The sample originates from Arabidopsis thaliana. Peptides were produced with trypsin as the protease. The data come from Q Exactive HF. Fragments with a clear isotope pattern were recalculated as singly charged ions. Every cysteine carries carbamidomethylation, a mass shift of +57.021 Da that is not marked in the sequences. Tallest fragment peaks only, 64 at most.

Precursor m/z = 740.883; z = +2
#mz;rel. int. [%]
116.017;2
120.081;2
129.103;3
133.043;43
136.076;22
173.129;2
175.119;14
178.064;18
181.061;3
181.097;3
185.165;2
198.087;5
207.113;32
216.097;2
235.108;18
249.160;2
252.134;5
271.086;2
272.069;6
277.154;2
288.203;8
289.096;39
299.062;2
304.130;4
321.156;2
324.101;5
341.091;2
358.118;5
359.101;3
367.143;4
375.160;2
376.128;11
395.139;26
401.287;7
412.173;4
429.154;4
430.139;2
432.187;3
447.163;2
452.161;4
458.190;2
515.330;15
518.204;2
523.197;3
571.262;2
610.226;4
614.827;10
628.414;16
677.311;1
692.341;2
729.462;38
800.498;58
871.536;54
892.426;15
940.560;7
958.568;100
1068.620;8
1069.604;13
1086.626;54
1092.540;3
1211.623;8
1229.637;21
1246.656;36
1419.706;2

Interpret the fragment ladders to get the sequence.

Neutral precursor mass: 1479.751 Da, from m/z 740.883 at charge 2+.

Stepping through the y ions from the C-terminus, beginning from water plus a proton (19.018):
y1 175.119: +156.101 = R
y2 288.203: +113.084 = L/I
y3 401.287: +113.084 = L/I
y4 515.330: +114.043 = N
y5 628.414: +113.084 = L/I
y6 729.462: +101.048 = T
y7 800.498: +71.036 = A
y8 871.536: +71.038 = A
y9 958.568: +87.032 = S
y10 1086.626: +128.058 = Q
y11 1246.656: +160.030 = C(+57.02)
Remaining mass between the last y ion and MH+: 234.10 = maybe A + Y, or F + S, or H + P; order not shown

b ions: N-terminus first, starting mass one proton (1.007):
b2 235.108: +234.101 = maybe A + Y, or F + S, or H + P; order not shown
b3 395.139: +160.031 = C(+57.02)
b4 523.197: +128.058 = Q
b5 610.226: +87.029 = S

What the steps support is <234.101>CQSAATLNLLR; they leave the rest open. Mass does not tell L from I, so L stands for either.

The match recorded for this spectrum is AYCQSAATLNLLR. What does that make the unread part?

- AY: calculated 234.100, observed 234.101
The peptide's calculated mass is 1479.750 Da.

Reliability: 99%
Fragment assignments: 175.119 [y(1)+] | 288.203 [y(2)+] | 401.287 [y(3)+] | 515.330 [y(4)+] | 628.414 [y(5)+] | 729.462 [y(6)+] | 800.498 [y(7)+] | 871.536 [y(8)+] | 958.568 [y(9)+] | 1086.626 [y(10)+] | 1246.656 [y(11)+] | 235.108 [b(2)+] | 395.139 [b(3)+] | 523.197 [b(4)+] | 610.226 [b(5)+] | 940.560 [y(9)-H2O+] | 1068.620 [y(10)-H2O+] | 1069.604 [y(10)-NH3+] | 1229.637 [y(11)-NH3+] | 614.827 [y(11)-H2O++] | 207.113 [a(2)+] | 367.143 [a(3)+] | 198.087 [int. QS-H2O] | 216.097 [int. QS] | 289.096 [int. CQ] | 324.101 [int. YC] | 358.118 [int. CQS-H2O] | 376.128 [int. CQS] | 447.163 [int. CQSA] | 452.161 [int. YCQ] | 133.043 [immonium C(cam)] | 136.076 [immonium Y]